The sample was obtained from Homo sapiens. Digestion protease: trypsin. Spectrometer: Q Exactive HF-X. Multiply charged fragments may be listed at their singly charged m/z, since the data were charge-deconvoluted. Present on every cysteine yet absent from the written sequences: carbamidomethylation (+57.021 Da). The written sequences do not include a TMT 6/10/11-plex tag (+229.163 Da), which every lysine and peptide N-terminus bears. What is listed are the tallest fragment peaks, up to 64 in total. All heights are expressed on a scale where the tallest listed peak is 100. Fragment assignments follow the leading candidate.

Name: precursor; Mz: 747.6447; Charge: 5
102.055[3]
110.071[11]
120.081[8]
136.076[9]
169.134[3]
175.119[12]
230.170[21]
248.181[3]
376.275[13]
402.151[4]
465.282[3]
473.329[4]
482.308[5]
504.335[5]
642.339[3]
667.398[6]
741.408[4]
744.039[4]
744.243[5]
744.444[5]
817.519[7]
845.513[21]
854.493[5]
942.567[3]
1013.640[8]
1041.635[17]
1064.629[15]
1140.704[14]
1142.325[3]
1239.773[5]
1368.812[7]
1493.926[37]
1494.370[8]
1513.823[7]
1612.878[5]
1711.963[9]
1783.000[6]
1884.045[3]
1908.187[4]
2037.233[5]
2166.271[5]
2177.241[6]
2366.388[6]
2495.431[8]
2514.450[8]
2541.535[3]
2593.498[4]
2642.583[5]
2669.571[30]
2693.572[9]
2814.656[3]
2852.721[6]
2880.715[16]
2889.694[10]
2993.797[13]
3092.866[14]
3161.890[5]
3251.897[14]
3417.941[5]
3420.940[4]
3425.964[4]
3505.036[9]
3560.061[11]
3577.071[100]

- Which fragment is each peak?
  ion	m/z
immonium E	102.06
y1+	175.12
cleaved tag	230.17
y4-NH3+	465.28
y4+	482.31
y5+	642.34
y6+	741.41
precursor-H2O^5	744.04
precursor-NH3^5	744.24
precursor-NH3^5 iso1	744.44
a3+	817.52
b3+	845.51
y7+	854.49
b4+	942.57
a5+	1013.64
b5+	1041.64
y9+	1064.63
b6+	1140.70
b7+	1239.77
b8+	1368.81
y12+	1908.19
y13+	2037.23
y14+	2166.27
y16+	2366.39
y17+	2495.43
b14+	2541.54
y19+	2693.57
a17+	2852.72
b17+	2880.72
y21+	2889.69
b18+	2993.80
b19+	3092.87
b23+	3560.06

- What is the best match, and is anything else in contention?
  EKEPVVVETVEEKKEPILVCPPLR
Conf.: very strong

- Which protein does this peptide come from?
  Large ribosomal subunit protein mL50 (MRPL50, Q8N5N7), residues 33 to 56.

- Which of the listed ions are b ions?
  b3, b4, b5, b6, b7, b8, b14, b17, b18, b19 and b23.